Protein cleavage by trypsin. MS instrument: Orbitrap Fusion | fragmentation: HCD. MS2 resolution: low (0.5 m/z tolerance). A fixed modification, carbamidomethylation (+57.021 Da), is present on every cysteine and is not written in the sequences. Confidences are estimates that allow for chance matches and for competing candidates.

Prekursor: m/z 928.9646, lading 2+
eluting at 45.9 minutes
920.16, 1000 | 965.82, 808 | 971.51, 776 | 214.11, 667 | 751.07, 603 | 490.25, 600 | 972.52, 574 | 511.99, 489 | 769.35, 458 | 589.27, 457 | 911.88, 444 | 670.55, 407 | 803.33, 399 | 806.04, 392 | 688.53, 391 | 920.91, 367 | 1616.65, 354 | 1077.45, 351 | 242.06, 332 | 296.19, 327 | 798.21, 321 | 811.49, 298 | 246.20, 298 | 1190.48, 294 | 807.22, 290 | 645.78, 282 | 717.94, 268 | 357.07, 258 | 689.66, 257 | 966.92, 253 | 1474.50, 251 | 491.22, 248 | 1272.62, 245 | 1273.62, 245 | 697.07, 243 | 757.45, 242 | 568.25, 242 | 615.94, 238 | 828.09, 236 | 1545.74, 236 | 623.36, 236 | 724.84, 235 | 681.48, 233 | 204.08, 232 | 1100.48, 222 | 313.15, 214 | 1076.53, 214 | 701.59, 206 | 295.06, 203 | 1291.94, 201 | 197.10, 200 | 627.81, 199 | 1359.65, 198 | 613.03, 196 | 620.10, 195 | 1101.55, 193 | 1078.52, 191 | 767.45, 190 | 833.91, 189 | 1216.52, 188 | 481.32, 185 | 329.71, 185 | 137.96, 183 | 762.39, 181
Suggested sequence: QIAANSGDEPSVVVN(deam)EVK (prob. 98%)
Modified residues: deamidation on N15 | Calculated mass: 1855.9163 Da | Mass error: -0.9 ppm | Matched intensity: 39% | Cleavages seen: 10 of 17 | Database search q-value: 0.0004 | Precursor neutral mass: 1855.915 Da | Stretches of unproven order: Q1-I2, A4-N5, G7-D8, P10-V12, N15-E16, V17-K18
Explained peaks: 214.11 a2, 242.06 b2, 246.20 y2, 296.19 b3-NH3, 313.15 b3, 481.32 b5-NH3, 490.25 y4, 491.22 y4 13C, 568.25 b6-NH3, 589.27 y5, 627.81 y12-H2O^2+, 688.53 y6, 757.45 b8, 920.16 prec-H2O^2+, 971.51 y9, 972.52 y9 13C, 1100.48 y10, 1101.55 y10 13C, 1272.62 y12, 1273.62 y12 13C, 1359.65 y13